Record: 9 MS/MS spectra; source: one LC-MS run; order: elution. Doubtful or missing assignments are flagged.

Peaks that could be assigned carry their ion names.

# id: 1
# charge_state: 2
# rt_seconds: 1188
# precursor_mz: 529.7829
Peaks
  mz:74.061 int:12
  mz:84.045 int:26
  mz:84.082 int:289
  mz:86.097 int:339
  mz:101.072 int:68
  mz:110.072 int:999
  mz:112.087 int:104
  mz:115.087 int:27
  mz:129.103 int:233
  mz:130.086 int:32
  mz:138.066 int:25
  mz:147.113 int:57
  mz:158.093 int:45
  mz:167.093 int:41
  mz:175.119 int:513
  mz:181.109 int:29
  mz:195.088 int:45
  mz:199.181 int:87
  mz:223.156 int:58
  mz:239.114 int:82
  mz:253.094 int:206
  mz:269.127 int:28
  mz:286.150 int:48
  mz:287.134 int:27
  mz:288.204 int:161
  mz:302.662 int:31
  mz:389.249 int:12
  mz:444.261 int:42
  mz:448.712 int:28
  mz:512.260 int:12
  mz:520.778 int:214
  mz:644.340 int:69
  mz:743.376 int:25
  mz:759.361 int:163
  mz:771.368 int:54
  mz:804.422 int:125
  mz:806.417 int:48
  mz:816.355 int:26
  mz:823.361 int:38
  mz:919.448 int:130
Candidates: unassigned

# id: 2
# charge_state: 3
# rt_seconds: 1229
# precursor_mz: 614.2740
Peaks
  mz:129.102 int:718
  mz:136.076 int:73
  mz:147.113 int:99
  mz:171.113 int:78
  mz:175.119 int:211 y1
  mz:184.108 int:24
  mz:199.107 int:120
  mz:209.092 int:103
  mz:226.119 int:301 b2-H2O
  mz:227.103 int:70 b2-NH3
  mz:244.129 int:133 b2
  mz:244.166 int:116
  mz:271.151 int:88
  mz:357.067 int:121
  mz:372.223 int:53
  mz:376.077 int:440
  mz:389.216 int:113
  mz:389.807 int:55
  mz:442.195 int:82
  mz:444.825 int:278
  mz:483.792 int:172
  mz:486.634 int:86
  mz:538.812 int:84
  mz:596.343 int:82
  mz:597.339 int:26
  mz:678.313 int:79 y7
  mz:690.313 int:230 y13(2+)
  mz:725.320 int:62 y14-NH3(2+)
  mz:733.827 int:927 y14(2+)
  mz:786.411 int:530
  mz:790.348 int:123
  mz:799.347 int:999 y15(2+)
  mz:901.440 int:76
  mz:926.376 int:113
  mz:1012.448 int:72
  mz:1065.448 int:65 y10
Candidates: {"DKMSGTREEESTGNSGR": "very likely"}

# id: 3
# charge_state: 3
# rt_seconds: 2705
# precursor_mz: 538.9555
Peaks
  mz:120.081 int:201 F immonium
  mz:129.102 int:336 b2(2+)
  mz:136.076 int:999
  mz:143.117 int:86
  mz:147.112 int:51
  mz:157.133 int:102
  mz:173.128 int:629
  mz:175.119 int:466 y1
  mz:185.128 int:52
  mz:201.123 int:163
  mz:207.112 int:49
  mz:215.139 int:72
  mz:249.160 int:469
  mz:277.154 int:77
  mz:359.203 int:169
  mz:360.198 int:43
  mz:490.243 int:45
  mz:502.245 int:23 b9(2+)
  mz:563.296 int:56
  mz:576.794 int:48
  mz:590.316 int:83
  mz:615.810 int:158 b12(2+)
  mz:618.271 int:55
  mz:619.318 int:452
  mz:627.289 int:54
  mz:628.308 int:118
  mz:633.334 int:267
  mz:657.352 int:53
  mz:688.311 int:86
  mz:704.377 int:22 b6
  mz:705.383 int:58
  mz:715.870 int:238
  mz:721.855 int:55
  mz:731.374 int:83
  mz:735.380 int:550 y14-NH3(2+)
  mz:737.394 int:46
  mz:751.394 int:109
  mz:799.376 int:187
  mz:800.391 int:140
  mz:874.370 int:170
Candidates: {"KKNGEFPSDAGVIPR": "long shot", "LASINVENVETNRR": "long shot"}
The fragments do not clearly separate these candidates.

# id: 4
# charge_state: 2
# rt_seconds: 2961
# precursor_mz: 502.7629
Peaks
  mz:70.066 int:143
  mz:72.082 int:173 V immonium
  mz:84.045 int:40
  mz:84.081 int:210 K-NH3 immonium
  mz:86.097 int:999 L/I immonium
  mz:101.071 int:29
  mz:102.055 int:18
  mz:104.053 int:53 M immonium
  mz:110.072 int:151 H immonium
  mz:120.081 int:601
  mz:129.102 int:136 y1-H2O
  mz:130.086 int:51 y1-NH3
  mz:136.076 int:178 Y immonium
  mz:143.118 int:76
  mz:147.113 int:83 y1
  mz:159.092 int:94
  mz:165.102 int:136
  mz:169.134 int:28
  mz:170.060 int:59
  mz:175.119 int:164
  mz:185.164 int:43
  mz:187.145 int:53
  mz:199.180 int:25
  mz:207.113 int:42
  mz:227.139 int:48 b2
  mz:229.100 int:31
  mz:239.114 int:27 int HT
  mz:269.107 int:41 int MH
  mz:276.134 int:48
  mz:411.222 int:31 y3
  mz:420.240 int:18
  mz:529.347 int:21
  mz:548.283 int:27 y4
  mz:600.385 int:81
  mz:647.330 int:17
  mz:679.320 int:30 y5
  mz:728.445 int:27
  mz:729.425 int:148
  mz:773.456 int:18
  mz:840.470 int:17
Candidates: {"[+42.0106]-ALVMHTYK": "likely"}

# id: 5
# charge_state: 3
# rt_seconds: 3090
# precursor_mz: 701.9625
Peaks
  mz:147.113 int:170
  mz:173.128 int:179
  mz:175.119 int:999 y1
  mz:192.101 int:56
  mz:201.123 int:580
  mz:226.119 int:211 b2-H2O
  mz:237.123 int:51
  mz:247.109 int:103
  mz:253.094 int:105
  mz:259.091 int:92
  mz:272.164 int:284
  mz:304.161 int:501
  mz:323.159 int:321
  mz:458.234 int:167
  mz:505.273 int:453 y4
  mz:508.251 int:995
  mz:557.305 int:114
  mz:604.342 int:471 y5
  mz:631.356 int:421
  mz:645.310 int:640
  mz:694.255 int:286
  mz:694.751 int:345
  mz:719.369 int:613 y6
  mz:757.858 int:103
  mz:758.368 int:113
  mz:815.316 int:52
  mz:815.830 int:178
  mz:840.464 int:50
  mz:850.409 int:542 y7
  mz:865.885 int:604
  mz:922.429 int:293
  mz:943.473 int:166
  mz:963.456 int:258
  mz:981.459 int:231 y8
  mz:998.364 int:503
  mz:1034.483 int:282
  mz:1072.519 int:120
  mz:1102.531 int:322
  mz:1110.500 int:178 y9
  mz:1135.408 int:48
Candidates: {"DKAGFADC[+57.0215]EEMMDVSKDR": "very likely"}

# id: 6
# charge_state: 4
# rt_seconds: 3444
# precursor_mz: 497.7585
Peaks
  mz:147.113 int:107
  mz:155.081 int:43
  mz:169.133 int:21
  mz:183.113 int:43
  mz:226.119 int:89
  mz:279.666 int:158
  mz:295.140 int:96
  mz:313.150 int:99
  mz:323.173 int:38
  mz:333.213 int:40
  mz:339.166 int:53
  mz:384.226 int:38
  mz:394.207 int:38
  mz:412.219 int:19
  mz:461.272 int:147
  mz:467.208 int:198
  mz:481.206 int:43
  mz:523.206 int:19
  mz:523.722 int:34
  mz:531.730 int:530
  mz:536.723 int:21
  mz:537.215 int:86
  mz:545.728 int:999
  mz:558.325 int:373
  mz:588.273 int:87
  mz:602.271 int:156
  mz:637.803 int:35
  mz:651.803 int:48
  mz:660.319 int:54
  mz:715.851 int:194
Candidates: none found

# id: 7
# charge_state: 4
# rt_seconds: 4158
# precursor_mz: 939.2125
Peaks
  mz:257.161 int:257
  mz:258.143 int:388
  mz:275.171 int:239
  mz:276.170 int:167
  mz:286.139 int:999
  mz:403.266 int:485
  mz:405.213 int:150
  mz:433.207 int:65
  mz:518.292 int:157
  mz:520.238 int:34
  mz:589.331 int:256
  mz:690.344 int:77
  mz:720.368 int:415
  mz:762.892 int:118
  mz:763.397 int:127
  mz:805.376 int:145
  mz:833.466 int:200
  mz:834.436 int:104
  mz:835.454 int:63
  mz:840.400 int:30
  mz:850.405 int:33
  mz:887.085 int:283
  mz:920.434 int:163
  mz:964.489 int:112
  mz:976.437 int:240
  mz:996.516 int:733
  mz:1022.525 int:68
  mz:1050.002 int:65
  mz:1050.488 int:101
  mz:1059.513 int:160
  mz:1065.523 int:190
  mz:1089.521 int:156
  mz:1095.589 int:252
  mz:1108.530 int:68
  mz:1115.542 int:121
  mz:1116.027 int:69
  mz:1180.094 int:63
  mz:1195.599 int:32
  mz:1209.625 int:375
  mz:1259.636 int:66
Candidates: unidentified

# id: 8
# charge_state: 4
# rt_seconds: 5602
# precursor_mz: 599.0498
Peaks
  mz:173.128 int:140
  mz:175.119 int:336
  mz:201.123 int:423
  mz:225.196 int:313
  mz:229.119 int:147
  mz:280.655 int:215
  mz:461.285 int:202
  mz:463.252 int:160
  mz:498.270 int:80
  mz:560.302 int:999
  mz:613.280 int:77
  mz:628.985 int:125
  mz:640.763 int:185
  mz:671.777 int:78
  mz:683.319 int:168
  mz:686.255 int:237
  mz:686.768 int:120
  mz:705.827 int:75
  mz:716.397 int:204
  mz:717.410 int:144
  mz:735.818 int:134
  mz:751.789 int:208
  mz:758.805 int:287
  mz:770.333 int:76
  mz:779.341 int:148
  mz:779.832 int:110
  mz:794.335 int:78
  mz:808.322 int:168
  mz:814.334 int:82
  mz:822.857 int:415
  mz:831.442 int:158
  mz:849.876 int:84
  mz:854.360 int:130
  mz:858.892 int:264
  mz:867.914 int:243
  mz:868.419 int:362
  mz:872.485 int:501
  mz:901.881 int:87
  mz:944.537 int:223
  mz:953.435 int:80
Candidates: unknown

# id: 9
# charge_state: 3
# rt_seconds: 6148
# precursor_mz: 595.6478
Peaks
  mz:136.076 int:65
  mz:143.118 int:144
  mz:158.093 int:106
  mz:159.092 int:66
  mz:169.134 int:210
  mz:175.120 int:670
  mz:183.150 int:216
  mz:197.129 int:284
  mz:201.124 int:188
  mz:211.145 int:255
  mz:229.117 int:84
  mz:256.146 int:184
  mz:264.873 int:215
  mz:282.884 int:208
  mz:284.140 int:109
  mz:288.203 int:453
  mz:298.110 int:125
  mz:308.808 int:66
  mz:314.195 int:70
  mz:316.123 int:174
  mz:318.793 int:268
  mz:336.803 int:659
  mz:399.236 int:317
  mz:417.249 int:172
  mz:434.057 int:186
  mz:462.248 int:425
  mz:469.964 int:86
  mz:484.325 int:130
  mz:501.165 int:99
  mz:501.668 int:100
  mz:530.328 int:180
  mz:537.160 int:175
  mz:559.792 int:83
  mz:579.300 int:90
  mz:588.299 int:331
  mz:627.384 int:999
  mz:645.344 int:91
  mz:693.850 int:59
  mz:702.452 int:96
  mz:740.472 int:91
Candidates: no peptide assigned

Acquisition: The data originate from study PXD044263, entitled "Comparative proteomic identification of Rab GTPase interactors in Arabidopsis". The sample under study is from Arabidopsis thaliana. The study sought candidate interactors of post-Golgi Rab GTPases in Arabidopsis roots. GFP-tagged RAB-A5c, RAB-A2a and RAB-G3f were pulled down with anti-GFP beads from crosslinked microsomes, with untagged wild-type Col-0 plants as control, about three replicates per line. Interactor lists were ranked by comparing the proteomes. Conditions of this sample: strain: Col-0; material: roots; treatment: naphthyl acetic acid; dose: 5 µM; time: 3 days after treatment (17 days growth); medium: 0.3x Murashige and Skoog, 1% sucrose, liquid; extract: anti-GFP co-immunoprecipitation of crosslinked microsomes. Protein digestion was performed with trypsin. Recorded on Q Exactive.